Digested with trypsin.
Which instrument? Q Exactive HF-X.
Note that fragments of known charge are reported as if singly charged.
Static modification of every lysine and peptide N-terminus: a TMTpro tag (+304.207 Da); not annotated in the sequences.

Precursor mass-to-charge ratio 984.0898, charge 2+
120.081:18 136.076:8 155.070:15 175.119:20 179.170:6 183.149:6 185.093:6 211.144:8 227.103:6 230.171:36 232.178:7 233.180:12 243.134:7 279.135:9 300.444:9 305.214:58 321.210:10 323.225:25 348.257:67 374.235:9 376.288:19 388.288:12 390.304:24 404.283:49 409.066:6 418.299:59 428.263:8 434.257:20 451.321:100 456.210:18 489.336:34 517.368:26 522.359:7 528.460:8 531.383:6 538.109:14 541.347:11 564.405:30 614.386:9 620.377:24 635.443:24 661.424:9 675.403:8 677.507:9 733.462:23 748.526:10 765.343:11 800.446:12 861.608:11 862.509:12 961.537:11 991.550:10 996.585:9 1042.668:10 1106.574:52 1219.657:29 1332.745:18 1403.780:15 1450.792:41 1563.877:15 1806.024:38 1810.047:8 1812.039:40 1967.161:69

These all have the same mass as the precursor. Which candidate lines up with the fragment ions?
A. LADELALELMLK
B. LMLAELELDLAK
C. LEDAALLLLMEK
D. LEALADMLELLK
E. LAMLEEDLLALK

Select E (LAMLEEDLLALK). The number of matched b and y ions is 5 for A, 7 for B, 2 for C, 5 for D and 15 for E.

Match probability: 0.99
Peak annotations: 305.214 -> tag ion | 390.304 -> a1 | 418.299 -> b1 | 451.321 -> y1 | 489.336 -> b2 | 564.405 -> y2 | 620.377 -> b3 | 635.443 -> y3 | 733.462 -> b4 | 748.526 -> y4 | 861.608 -> y5 | 862.509 -> b5 | 991.550 -> b6 | 1106.574 -> b7 | 1219.657 -> b8 | 1332.745 -> b9 | 1403.780 -> b10